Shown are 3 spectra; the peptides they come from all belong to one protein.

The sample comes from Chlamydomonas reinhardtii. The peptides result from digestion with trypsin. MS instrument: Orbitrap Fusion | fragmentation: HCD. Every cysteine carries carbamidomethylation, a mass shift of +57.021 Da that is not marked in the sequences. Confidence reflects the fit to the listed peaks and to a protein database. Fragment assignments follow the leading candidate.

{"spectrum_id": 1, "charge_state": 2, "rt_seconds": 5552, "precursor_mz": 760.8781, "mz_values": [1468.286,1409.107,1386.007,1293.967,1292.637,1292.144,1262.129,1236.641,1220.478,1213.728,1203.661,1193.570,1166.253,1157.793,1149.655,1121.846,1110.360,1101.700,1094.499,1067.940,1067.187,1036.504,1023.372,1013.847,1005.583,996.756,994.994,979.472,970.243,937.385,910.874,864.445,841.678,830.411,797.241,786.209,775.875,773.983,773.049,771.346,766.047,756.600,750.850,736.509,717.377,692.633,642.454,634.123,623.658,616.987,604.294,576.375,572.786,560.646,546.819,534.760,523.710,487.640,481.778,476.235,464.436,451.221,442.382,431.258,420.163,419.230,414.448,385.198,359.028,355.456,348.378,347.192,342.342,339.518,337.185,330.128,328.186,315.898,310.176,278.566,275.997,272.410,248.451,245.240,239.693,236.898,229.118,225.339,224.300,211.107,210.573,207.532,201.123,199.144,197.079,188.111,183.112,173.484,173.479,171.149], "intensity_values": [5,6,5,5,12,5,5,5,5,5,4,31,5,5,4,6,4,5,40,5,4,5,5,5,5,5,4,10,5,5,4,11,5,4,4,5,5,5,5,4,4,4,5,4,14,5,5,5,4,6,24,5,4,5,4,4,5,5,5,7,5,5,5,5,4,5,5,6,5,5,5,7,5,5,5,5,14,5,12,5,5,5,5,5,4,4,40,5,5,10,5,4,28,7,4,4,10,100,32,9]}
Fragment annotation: 229.118 (b2), 1094.499 (y10), 1193.570 (y11), 201.123 (a2), 604.294 (y6), 717.377 (y7), 328.186 (b3), 310.176 (b3-18), 1292.637 (y12), 864.445 (y8), 979.472 (y9), 211.107 (b2-18), 476.235 (y4), 347.192 (y3), 330.128 (int(VDD))
Rank 1: EVVVDDFLGAEEAK
Assignment confidence: confident

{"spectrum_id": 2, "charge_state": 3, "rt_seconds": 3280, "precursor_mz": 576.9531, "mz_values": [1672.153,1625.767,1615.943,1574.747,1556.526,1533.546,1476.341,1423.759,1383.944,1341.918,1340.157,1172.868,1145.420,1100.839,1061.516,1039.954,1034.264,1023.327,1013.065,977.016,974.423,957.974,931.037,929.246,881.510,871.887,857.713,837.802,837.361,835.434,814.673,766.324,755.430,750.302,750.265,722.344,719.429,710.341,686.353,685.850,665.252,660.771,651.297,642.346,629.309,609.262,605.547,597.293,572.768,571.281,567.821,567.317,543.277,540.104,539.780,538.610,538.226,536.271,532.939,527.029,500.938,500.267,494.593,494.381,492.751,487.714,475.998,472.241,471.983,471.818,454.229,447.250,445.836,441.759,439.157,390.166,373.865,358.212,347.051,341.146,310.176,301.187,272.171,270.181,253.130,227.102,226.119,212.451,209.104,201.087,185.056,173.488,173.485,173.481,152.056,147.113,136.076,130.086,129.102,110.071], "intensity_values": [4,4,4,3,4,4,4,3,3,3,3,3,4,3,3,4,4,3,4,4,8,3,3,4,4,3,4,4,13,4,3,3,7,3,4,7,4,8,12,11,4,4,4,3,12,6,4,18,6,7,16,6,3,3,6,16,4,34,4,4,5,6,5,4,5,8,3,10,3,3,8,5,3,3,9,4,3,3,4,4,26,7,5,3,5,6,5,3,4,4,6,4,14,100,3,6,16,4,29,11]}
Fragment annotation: 536.271 (y4), 129.102 (y1-18), 310.176 (y2), 597.293 (b11(2+)), 538.610 (y14(3+)), 136.076 (Imm-Y), 837.361 (y7), 629.309 (y11(2+)), 686.353 (y12(2+) isotope), 110.071 (Imm-H), 685.850 (y12(2+)), 472.241 (b4), 439.157 (int(HADD)), 974.423 (y8), 487.714 (y8(2+)), 454.229 (b4-18), 710.341 (b13(2+)), 571.281 (precursor-17(3+)), 755.430 (b7), 147.113 (y1), 572.768 (y10(2+)), 567.317 (b5-18), 539.780 (b10(2+)), 500.267 (y13(3+)), 651.297 (y5), 341.146 (b3-18), 390.166 (int(PEY)), 130.086 (y1-17), 766.324 (y6), 1061.516 (b10-17)
Rank 1: DDKLIAVHADDPEYK
Assignment confidence: confident

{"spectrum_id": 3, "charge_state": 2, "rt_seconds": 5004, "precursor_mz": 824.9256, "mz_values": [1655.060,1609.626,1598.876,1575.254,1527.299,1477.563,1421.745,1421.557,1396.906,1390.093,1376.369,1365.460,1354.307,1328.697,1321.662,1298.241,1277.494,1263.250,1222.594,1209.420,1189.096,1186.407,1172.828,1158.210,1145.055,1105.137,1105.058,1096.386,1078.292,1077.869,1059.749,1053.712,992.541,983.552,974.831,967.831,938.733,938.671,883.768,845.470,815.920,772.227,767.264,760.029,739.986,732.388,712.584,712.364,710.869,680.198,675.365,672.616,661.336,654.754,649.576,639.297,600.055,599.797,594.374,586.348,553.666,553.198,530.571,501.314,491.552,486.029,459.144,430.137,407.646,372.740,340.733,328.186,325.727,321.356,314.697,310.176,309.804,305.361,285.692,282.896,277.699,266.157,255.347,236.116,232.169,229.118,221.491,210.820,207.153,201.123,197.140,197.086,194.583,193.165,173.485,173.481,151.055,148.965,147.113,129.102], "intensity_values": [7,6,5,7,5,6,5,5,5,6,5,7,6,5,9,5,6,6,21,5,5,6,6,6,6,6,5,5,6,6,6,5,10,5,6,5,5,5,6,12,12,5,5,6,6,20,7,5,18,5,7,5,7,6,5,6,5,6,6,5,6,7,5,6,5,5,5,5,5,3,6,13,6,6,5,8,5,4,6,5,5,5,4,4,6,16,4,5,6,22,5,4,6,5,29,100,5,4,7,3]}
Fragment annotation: 201.123 (a2), 1222.594 (y11), 732.388 (y7), 710.869 (y13(2+)), 229.118 (b2), 328.186 (b3), 815.920 (precursor-18(2+)), 845.470 (y8), 992.541 (y9), 1321.662 (y12), 310.176 (b3-18), 147.113 (y1), 675.365 (y6), 661.336 (y12(2+)), 639.297 (b6-18), 129.102 (y1-18)
Rank 1: EVVVDDFLGAEEAKK
Assignment confidence: confident

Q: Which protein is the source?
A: Soluble inorganic pyrophosphatase 2 (ppa2, Q949J1).

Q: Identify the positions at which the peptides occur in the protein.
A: DDKLIAVHADDPEYK (111-125), EVVVDDFLGAEEAK (155-168), EVVVDDFLGAEEAKK (155-169).

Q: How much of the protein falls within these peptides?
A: 30/192 residues (16%).